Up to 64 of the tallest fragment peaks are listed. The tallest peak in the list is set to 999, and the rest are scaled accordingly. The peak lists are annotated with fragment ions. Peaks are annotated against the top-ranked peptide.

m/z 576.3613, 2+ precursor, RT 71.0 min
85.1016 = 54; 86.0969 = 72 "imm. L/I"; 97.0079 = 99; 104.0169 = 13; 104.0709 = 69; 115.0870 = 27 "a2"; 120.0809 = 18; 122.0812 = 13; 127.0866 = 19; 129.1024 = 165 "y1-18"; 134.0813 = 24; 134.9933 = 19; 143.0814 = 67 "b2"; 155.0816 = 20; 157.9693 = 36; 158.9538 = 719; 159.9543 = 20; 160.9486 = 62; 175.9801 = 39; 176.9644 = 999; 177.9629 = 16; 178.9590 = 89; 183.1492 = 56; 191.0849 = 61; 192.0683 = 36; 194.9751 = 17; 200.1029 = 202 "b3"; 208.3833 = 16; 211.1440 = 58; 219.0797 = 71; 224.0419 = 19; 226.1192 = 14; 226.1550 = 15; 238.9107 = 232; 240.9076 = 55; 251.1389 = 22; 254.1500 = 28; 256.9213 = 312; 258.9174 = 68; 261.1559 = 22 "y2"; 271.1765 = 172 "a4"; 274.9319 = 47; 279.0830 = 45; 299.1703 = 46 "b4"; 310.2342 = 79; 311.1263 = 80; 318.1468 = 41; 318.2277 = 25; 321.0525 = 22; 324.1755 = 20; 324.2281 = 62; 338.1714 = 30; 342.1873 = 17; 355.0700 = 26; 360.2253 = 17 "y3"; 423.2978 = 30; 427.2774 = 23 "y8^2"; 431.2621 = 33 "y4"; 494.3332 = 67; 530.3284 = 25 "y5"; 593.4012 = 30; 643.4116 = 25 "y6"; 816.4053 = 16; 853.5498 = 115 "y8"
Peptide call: AAGVPIIVAVNK
Match confidence: strong, 90%
Alternatives: none
Modifications: none; Mass error: +0.6 ppm; Intensity explained: 20%; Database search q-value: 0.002; Species: Desulfovibrio ferrophilus; Stretches of unproven order: P5-I6, N11-K12

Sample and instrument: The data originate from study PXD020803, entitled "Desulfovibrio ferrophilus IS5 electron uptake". Organism of origin: Desulfovibrio ferrophilus. The study looks for proteins that may take part in cathodic electron uptake by the iron-corroding sulfate reducer Desulfovibrio ferrophilus IS5. Whole-cell proteomes were profiled. Sample conditions: strain: IS5; material: whole cells. The proteins were cleaved with trypsin. What were the spectra measured on? Q Exactive HF.